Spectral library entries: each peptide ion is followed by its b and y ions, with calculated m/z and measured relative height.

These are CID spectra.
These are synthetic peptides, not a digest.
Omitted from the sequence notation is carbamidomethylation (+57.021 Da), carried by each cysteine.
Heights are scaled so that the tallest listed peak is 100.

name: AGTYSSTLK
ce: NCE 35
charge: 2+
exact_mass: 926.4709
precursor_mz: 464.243
mz: [147.11, 230.11, 260.20, 349.69, 361.24, 393.18, 400.21, 428.72, 448.28, 480.21, 535.31, 567.24, 668.29, 698.37, 781.37, 799.42, 856.44]
ab: [8, 14, 8, 27, 7, 20, 100, 18, 26, 5, 43, 4, 6, 45, 25, 26, 5]
label: ["y1", "b3", "y2", "y6^2+", "y3", "b4", "y7^2+", "y8^2+", "y4", "b5", "y5", "b6", "b7", "y6", "b8", "y7", "y8"]

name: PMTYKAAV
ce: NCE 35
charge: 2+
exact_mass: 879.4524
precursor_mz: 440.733
mz: [189.12, 229.10, 260.16, 330.15, 346.68, 382.19, 388.26, 493.21, 551.32, 621.31, 652.37, 692.34, 763.38, 783.41]
ab: [4, 27, 1, 8, 3, 18, 5, 3, 13, 5, 100, 4, 7, 16]
label: ["y2", "b2", "y3", "b3", "b6^2+", "b7^2+", "y4", "b4", "y5", "b5", "y6", "b6", "b7", "y7"]

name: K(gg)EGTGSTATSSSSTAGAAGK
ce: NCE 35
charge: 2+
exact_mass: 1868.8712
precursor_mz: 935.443
mz: [275.17, 346.21, 372.19, 403.23, 429.21, 474.27, 512.75, 517.74, 530.26, 575.31, 587.28, 662.35, 674.31, 721.34, 749.38, 749.85, 762.84, 775.36, 798.36, 814.37, 833.88, 836.41, 846.40, 862.39, 923.44, 947.44, 1024.49, 1034.47, 1095.53, 1121.51, 1196.58, 1208.54, 1283.61, 1295.57, 1340.63, 1396.62, 1441.68, 1467.66, 1498.70, 1524.68, 1595.71, 1627.74, 1666.75, 1723.77]
ab: [6, 4, 25, 40, 9, 18, 10, 1, 21, 19, 15, 26, 14, 8, 40, 15, 2, 34, 2, 3, 11, 47, 52, 3, 55, 13, 96, 24, 69, 8, 52, 16, 29, 9, 57, 14, 22, 30, 100, 8, 22, 7, 22, 3]
label: ["y3", "y4", "b2", "y5", "b3", "y6", "y12^2+", "b10^2+", "b4", "y7", "b5", "y8", "b6", "y17^2+", "y9", "y18^2+", "b16^2+", "b7", "b17^2+", "y19^2+", "b18^2+", "y10", "b8", "b19^2+", "y11", "b9", "y12", "b10", "y13", "b11", "y14", "b12", "y15", "b13", "y16", "b14", "y17", "b15", "y18", "b16", "b17", "y19", "b18", "b19"]

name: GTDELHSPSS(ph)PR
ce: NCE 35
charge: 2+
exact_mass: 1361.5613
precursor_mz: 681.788
mz: [272.17, 274.10, 327.15, 355.65, 370.66, 403.15, 424.18, 439.17, 462.71, 480.72, 516.23, 526.20, 545.24, 546.21, 594.73, 602.75, 623.25, 653.29, 710.29, 740.32, 837.37, 847.35, 924.41, 960.43, 1091.40, 1204.50]
ab: [100, 1, 1, 1, 1, 6, 6, 10, 2, 2, 15, 10, 14, 9, 11, 16, 59, 86, 40, 55, 3, 38, 5, 11, 6, 2]
label: ["y2", "b3", "b6^2+", "y6^2+", "b7^2+", "b4", "y7^2+", "y3", "b9^2+", "y8^2+", "b5", "y4", "y9^2+", "b10^2+", "b11^2+", "y10^2+", "y5", "b6", "y6", "b7", "b8", "y7", "b9", "y8", "b10", "y10"]

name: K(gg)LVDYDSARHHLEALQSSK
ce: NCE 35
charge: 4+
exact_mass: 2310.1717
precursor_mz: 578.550
mz: [285.67, 317.18, 321.18, 338.19, 356.23, 433.89, 435.91, 438.25, 449.24, 455.30, 479.57, 488.60, 503.75, 506.77, 517.27, 526.94, 560.28, 562.32, 570.32, 581.80, 583.96, 619.63, 621.66, 633.36, 650.33, 653.35, 664.34, 688.87, 690.35, 693.35, 718.86, 722.36, 732.39, 733.39, 762.40, 775.40, 789.90, 848.41, 871.43, 875.48, 928.95, 931.98, 978.48, 1035.02]
ab: [1, 1, 3, 1, 7, 2, 1, 4, 2, 5, 13, 45, 3, 13, 19, 3, 26, 7, 23, 3, 2, 18, 4, 16, 7, 100, 5, 4, 17, 3, 17, 1, 5, 54, 23, 2, 3, 6, 4, 6, 2, 2, 2, 1]
label: ["b4^2+", "y6^2+", "y3", "y9^3+", "b2", "b10^3+", "y11^3+", "y8^2+", "y4", "b3", "b11^3+", "y13^3+", "b8^2+", "y9^2+", "b12^3+", "y14^3+", "b13^3+", "y5", "b4", "b9^2+", "b14^3+", "y16^3+", "b15^3+", "y6", "b10^2+", "y11^2+", "b16^3+", "y12^2+", "y18^3+", "b17^3+", "b11^2+", "b18^3+", "y13^2+", "b5", "y7", "b12^2+", "y14^2+", "b6", "y15^2+", "y8", "y16^2+", "b15^2+", "y17^2+", "y18^2+"]

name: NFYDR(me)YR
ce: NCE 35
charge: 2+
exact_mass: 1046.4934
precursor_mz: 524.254
mz: [175.12, 262.12, 312.17, 338.18, 393.70, 425.18, 467.23, 508.30, 540.21, 623.33, 710.33, 786.39, 873.39]
ab: [25, 25, 6, 31, 23, 21, 35, 100, 15, 6, 15, 8, 31]
label: ["y1", "b2", "y4^2+", "y2", "y5^2+", "b3", "y6^2+", "y3", "b4", "y4", "b5", "y5", "b6"]

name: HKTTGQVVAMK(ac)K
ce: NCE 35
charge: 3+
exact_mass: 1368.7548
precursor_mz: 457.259
mz: [147.11, 159.11, 260.15, 266.16, 309.69, 317.22, 327.17, 359.22, 367.21, 376.71, 423.25, 426.24, 448.26, 451.76, 468.26, 519.30, 525.28, 527.28, 612.33, 616.86, 618.36, 653.34, 717.43, 752.40]
ab: [1, 1, 2, 2, 27, 8, 6, 18, 13, 70, 6, 34, 40, 20, 1, 100, 4, 2, 8, 5, 87, 14, 19, 17]
label: ["y1", "y2^2+", "y4^2+", "b2", "y5^2+", "y2", "b6^2+", "y6^2+", "b3", "b7^2+", "y7^2+", "b8^2+", "y3", "y8^2+", "b4", "y4", "b5", "b10^2+", "b11^2+", "y11^2+", "y5", "b6", "y6", "b7"]